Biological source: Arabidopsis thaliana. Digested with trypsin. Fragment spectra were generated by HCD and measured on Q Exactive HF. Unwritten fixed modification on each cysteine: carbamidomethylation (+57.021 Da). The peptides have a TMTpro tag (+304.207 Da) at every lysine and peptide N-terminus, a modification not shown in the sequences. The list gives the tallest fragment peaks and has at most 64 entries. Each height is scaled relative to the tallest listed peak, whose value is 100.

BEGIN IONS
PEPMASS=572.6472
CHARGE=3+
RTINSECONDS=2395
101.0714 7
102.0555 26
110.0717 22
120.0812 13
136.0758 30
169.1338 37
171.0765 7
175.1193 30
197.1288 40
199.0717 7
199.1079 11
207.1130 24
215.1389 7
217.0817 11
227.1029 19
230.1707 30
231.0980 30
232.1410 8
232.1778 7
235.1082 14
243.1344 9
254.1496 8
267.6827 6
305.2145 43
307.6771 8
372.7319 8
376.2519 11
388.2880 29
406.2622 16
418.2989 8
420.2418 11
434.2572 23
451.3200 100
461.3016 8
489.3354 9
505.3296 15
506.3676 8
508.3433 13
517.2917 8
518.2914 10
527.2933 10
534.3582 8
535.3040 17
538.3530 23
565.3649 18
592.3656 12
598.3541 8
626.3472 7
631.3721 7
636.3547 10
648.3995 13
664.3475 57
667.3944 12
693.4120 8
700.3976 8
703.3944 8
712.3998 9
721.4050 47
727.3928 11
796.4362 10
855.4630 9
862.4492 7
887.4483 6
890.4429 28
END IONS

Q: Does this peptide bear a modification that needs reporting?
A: No, nothing to report.

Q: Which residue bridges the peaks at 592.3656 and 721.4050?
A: Spacing 129.0394 -> glutamate (E), residue mass 129.0426.

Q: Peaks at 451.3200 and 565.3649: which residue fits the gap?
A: gap=114.0449; residue=asparagine (N); residue mass=114.0429

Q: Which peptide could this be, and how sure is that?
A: TVSEVTDDNK
Certainty: secure
Next best: none

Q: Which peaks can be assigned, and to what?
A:
451.3200 y(1)
565.3649 y(2)
406.2622 b(1)
505.3296 b(2)
592.3656 b(3)
721.4050 b(4)
703.3944 b(4)-18
693.4120 a(4)
102.0555 imm. E
305.2145 intact tag